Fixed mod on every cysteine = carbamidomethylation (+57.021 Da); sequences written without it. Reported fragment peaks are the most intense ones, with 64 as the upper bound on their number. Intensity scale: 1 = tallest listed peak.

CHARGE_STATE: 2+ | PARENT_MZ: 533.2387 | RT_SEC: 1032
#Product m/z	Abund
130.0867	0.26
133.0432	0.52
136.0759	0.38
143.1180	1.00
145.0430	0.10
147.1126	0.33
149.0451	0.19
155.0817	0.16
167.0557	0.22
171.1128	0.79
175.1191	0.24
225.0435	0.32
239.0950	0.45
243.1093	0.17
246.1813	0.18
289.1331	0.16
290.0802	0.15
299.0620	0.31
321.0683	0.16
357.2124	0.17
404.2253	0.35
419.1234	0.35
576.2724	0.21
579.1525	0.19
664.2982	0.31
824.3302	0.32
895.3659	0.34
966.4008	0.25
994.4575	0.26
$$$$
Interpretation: VAACCEEVK
Match probability: 0.99
Alternatives: -
Mods: only the fixed ones
Mass error: -0.2 ppm
Explained intensity: 60%
Backbone bonds with an ion: 6 of 8
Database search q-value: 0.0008
Protein match: Angiopoietin like 7 (ANGPTL7, F7DQI1)
Location: 40-48
Organism: Equus caballus
Precursor neutral mass: 1064.463 Da
Residues whose order the peaks leave open: C5-E7
Matched peaks: y1-NH3 at 130.09, imm C(cam) at 133.04, a2 at 143.12, y1 at 147.11, b2 at 171.11, y2 at 246.18, int. CE at 290.08, int. CC at 321.07, y3-H2O at 357.21, int. CEE at 419.12, int. CCEE at 579.15, y5 at 664.30, y6 at 824.33, y7 at 895.37, y8 at 966.40

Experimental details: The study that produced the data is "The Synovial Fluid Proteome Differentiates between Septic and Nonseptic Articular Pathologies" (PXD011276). The biological material was derived from Equus caballus. The study profiles the equine synovial fluid proteome to find protein markers that separate septic from non-septic joint disease, and osteoarthritis from osteochondrosis. Synovial fluid from clinically diagnosed horses and from healthy abattoir joints was compared by label-free quantitative proteomics. The runs here cover the healthy, osteoarthritis and osteochondrosis groups. Protease: trypsin. The data come from Q Exactive.